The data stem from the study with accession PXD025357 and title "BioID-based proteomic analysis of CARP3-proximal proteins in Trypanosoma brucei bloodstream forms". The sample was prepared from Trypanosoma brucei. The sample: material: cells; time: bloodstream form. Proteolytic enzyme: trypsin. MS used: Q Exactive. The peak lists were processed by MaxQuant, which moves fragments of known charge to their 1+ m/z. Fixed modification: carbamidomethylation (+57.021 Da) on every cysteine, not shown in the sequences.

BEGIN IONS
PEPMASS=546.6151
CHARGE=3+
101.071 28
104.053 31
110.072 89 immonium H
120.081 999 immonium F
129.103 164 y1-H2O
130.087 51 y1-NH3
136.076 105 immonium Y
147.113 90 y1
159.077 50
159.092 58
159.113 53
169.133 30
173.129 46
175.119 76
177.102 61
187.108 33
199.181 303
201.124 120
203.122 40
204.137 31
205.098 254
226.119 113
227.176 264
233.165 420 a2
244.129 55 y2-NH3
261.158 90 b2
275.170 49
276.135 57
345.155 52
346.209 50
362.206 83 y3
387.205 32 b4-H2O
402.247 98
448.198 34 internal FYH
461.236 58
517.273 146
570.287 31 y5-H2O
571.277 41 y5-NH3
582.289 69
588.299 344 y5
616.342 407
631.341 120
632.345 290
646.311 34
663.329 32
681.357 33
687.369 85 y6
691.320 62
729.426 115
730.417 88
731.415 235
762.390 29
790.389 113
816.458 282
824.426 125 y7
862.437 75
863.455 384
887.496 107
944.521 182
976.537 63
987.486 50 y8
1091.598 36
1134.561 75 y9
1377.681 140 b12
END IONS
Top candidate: FIGSVFYHVPETNK (prob. 99%)
Chemical formula: C78H112N18O21 | Calculated monoisotopic mass: 1636.8249 Da | Explained intensity: 39% | Bond coverage: 9 of 13 | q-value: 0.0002 | Protein: Radial spoke head protein 9 homolog (Tb11.02.0140, Q386Q6)